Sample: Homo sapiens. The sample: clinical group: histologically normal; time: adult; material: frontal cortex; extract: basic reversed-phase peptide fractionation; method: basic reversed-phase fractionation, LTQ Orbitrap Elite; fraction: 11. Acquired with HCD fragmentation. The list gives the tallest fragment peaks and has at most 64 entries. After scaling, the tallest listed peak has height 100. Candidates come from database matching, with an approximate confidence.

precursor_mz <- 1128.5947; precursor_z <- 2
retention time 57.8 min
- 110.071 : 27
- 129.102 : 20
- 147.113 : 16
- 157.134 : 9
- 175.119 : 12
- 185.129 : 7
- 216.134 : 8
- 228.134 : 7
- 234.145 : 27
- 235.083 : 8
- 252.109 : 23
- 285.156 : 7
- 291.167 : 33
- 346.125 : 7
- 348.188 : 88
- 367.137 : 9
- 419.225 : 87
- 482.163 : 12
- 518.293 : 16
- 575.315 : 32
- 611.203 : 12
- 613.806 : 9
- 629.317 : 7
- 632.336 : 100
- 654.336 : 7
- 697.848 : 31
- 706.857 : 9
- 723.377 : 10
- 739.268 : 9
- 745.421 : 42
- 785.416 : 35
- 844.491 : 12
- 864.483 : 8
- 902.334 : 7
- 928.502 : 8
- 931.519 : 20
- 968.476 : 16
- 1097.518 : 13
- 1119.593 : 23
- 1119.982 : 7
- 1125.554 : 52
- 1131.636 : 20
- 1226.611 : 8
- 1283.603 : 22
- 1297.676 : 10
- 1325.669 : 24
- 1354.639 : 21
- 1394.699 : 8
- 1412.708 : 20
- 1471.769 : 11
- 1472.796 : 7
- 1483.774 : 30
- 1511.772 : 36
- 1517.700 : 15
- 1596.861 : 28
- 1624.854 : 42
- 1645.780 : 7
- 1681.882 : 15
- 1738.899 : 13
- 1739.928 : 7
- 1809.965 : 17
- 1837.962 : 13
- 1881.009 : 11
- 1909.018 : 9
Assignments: y1 at 147.113; y2 at 234.145; y3 at 291.167; y4 at 348.188; y5 at 419.225; y6 at 518.293; y7 at 575.315; y8 at 632.336; y9 at 745.421; y10 at 844.491; y11 at 931.519; y13 at 1131.636; y16 at 1471.769; y19^2+ at 928.502; b2 at 185.129; b6 at 629.317; b7 at 785.416; b10 at 1125.554; b11 at 1226.611; b11^2+ at 613.806; b12 at 1325.669; b13 at 1412.708; b13^2+ at 706.857; b14 at 1511.772; b15 at 1624.854; b16 at 1681.882; b17 at 1738.899; b18 at 1837.962; b19 at 1909.018; y1-H2O at 129.102; y2-H2O at 216.134; b12-H2O^2+ at 654.336; b13-H2O at 1394.699; b13-H2O^2+ at 697.848; a2 at 157.134; a12 at 1297.676; a14 at 1483.774; a15 at 1596.861; a18 at 1809.965; a19 at 1881.009; parent-H2O^2+ at 1119.593; internal IGG at 228.134; internal GGVA at 285.156; internal SEE at 346.125
Rank 1: ALSEEVRPQDTVSVIGGVAGGSK (prob. 99%)
Chemical formula: C95H162N28O35
Monoisotopic mass: 2255.1757 Da
Precursor error: -0.4 ppm
From protein: Puromycin-sensitive aminopeptidase (NPEPPS, P55786)
Protein's organism: Homo sapiens
Measured neutral mass: 2255.175 Da
Residues the ladder does not order: A1-L2, S3-E4, E5-V6, P8-D10